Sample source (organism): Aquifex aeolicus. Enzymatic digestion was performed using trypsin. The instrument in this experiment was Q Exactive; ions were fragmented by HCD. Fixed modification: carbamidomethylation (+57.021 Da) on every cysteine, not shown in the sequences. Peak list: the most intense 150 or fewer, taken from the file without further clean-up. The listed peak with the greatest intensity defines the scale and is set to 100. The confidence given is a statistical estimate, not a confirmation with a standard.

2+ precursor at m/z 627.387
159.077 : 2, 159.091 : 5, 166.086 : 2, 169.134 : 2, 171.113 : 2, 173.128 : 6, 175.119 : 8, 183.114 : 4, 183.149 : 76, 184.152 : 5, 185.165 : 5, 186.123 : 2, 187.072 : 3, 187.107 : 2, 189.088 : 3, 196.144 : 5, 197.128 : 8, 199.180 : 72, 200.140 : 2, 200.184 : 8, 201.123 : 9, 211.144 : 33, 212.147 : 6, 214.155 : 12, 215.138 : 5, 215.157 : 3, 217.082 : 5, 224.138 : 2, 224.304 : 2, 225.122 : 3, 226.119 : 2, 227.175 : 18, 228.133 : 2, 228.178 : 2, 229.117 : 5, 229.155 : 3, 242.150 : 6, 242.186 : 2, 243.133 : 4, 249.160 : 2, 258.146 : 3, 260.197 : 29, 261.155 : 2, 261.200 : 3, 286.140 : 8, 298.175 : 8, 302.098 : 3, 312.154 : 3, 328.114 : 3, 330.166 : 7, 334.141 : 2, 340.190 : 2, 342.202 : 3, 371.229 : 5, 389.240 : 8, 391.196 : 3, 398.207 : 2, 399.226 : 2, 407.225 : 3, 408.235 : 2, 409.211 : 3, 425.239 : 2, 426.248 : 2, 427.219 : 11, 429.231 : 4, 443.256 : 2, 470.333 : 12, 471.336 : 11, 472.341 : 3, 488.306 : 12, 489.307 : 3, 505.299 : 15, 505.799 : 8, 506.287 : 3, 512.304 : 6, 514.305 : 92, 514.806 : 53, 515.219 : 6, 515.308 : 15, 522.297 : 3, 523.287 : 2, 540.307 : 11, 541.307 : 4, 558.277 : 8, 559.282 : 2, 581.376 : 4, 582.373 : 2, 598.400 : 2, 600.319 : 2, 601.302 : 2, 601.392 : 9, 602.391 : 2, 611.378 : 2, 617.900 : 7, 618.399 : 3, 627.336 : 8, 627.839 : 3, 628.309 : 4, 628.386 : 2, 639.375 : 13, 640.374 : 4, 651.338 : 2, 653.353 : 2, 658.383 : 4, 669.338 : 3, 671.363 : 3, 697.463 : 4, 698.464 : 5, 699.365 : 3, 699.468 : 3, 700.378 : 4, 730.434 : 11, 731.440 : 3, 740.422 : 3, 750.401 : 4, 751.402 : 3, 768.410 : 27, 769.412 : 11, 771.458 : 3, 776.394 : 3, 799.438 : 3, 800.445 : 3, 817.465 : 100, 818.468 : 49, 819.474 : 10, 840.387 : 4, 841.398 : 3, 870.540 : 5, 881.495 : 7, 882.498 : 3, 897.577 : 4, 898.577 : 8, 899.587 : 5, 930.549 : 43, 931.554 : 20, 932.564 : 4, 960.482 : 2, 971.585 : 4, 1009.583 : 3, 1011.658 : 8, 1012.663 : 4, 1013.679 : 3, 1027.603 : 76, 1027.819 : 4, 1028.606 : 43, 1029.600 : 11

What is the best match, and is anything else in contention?
LIPLSELVEIK [near certain, 99%]

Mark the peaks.
int LS-CO	173.128
int LS-H2O	183.114
int IP-CO	183.149
int IP-CO 13C	184.152
int SE-CO	189.088
a(2)	199.180
a(2) 13C	200.184
int LS	201.123
int IP	211.144
int IP 13C	212.147
int EL-CO	215.138
int SE	217.082
int EL-H2O	225.122
b(2)	227.175
b(2) 13C	228.178
int VE	229.117
y(2)-H2O	242.186
int EL	243.133
y(2)	260.197
y(2) 13C	261.200
int PLS	298.175
int LSE-H2O	312.154
int LSE	330.166
int ELV	342.202
y(3)-H2O	371.229
y(3)	389.240
int PLSE	427.219
int SELV	429.231
y(4)	488.306
y(4) 13C	489.307
y(9)-H2O++	505.299
y(9)-H2O++ 13C	505.799
y(9)++	514.305
y(9)++ 13C	514.806
y(9)++ 13C2	515.308
y(5)	601.392
y(5) 13C	602.391
int PLSELV	639.375
int PLSELV 13C	640.374
y(6)	730.434
y(6) 13C	731.440
y(7)	817.465
y(7) 13C	818.468
y(7) 13C2	819.474
y(8)	930.549
y(8) 13C	931.554
y(8) 13C2	932.564
y(9)-H2O	1009.583
y(9)	1027.603
y(9) 13C	1028.606

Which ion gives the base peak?
Identity of m/z 817.465: y(7) - the last 7 residues (SELVEIK), charge 1+.

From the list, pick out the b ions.
b2.

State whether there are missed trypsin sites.
None present.

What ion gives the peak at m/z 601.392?
m/z: 601.392 | Ion: y(5) | Description: the last 5 residues (LVEIK), charge 1+